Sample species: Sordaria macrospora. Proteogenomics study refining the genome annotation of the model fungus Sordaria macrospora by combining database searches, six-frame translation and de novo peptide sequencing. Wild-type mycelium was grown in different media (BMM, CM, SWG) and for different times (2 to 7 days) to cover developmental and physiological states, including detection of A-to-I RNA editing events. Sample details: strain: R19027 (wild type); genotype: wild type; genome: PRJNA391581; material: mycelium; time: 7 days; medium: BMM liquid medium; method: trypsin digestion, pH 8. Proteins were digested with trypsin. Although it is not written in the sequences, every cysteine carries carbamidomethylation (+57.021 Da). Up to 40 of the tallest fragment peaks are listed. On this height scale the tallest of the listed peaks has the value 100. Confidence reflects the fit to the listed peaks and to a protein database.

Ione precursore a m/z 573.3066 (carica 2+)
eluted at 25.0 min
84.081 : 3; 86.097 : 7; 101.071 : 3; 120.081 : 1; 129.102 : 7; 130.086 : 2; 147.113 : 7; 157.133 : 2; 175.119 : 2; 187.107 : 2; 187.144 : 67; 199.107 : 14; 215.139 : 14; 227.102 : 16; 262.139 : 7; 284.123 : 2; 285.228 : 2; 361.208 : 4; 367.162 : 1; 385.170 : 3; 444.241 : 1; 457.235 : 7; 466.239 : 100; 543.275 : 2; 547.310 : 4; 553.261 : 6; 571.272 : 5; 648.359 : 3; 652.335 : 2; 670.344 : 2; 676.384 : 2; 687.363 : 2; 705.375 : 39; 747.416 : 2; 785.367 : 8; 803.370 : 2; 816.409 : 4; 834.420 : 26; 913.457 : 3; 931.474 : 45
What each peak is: {"84.08": "immonium K-NH3", "86.10": "immonium L/I", "129.10": "y1-H2O", "130.09": "y1-NH3", "147.11": "y1", "187.11": "SV internal", "187.14": "a2", "199.11": "PE-CO internal", "215.14": "b2", "227.10": "PE internal", "262.14": "y2", "284.12": "PEG internal", "361.21": "y3", "385.17": "PEGT internal", "457.24": "y9-H2O++", "466.24": "y9++", "547.31": "y5", "571.27": "PEGTSV internal", "648.36": "y6", "687.36": "y7-H2O", "705.38": "y7", "816.41": "y8-H2O", "834.42": "y8", "913.46": "y9-H2O", "931.47": "y9"}
Sequences that fit:
1. TLPEGTSVVDK: near certain
Error: +0.9 ppm | Intensity explained: 91% | Bond coverage: 8 of 10 | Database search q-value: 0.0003 | Residues the ladder does not order: T1-L2, S7-V8